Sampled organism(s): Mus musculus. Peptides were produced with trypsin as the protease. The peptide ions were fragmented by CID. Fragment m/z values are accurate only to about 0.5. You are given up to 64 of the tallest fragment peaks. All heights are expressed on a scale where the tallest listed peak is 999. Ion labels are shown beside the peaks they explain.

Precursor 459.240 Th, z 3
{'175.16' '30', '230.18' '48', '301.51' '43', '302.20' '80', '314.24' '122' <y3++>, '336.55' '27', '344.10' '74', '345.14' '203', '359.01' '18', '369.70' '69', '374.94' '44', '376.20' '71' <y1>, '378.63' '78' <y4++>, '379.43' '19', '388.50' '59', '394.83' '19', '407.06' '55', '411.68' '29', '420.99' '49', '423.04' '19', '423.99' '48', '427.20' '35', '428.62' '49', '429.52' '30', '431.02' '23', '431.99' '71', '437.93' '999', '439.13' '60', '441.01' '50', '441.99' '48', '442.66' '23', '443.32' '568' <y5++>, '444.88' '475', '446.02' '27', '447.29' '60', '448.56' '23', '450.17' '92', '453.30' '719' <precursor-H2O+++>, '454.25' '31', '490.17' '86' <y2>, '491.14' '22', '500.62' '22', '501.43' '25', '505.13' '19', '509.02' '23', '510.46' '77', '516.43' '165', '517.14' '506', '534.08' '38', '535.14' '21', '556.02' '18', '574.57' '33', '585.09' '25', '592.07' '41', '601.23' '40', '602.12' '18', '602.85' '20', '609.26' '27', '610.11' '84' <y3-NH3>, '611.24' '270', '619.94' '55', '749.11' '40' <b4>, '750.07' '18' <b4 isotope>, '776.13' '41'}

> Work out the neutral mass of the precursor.
Subtract 1.00728 from the m/z and multiply the result by 3: 1374.698 Da.

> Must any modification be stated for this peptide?
Yes, modified as follows: a TMT 6/10/11-plex tag on the N-terminus, oxidation on M1 and a TMT 6/10/11-plex tag on K7.

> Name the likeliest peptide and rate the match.
[TMT6plex]-M[Oxidation]NEEHNK[TMT6plex] - very likely

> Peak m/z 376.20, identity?
Identity of m/z 376.20: y1 - the last residue (K), charge 1+.

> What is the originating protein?
Liprin-alpha-2 (Ppfia2, Q8BSS9), residues 457 to 463 (shared; other genes: 1).